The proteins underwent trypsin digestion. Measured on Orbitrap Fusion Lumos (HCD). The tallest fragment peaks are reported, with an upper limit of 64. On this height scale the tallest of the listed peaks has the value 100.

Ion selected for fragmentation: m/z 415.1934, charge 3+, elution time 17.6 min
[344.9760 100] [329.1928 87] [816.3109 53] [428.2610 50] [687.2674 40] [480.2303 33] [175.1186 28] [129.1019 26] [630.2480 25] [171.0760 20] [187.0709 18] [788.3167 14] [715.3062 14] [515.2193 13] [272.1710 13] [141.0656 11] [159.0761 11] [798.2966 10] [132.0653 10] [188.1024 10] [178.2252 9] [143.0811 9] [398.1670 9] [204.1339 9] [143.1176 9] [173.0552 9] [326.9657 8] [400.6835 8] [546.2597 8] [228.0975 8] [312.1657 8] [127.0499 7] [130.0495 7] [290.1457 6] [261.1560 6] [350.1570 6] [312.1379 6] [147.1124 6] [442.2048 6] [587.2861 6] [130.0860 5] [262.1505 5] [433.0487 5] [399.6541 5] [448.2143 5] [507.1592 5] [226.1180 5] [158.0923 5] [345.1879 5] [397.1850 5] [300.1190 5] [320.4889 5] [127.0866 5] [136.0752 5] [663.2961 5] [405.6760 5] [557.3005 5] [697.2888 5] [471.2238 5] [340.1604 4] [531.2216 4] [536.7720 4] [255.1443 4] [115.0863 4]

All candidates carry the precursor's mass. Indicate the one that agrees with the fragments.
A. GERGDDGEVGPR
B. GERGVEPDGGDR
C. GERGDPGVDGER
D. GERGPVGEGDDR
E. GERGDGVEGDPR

Choice A, GERGDDGEVGPR.

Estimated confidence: 99%
Peak identities: 329.1928 -> y3; 816.3109 -> b8; 428.2610 -> y4; 687.2674 -> b7; 175.1186 -> y1; 630.2480 -> b6; 187.0709 -> b2; 788.3167 -> a8; 515.2193 -> b5; 272.1710 -> y2; 159.0761 -> a2; 798.2966 -> b8-H2O; 173.0552 -> internal GD; 312.1657 -> y3-NH3; 399.6541 -> b8-H2O 2+; 158.0923 -> y1-NH3; 557.3005 -> y5; 255.1443 -> y2-NH3